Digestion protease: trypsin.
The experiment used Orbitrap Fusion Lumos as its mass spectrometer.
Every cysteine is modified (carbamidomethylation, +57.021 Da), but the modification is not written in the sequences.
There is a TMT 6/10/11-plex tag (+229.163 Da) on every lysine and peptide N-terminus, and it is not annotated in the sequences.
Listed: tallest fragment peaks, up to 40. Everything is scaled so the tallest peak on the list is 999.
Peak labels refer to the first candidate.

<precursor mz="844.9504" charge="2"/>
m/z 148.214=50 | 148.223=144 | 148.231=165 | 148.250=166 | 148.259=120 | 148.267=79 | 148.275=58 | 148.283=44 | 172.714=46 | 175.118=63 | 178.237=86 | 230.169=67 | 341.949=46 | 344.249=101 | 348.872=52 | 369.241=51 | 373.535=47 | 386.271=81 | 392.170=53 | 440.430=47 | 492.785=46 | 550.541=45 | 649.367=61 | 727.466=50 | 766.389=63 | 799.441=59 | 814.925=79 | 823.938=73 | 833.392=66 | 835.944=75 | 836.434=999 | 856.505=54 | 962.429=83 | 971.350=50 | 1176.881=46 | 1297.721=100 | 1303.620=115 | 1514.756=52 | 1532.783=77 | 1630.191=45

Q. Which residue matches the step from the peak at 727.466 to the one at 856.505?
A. The observed gap, 129.039, agrees with the residue mass of glutamate (E), 129.043.

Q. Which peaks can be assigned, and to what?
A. 175.118 y1+, 230.169 tag ion, 386.271 b1+, 392.170 y3+, 492.785 b6++, 649.367 b9++, 727.466 b4+, 833.392 y7+, 835.944 p-H2O++, 836.434 p-NH3++, 856.505 b5+, 962.429 y8+, 1297.721 b9+, 1303.620 y11+, 1514.756 b11+

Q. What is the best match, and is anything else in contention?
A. RLVEEQLAECGR (99%)

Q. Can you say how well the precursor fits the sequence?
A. Since the calculated m/z is 844.9512, the error works out to -0.9 ppm.

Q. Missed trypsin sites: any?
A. Missed sites: 1, after R1.

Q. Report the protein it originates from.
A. Plasmalemma vesicle associated protein (PLVAP, A0ABI8A7S7), residues 190 to 201.

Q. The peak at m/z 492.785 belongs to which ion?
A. m/z 492.785 = b6++; the first 6 residues (RLVEEQ), charge 2+.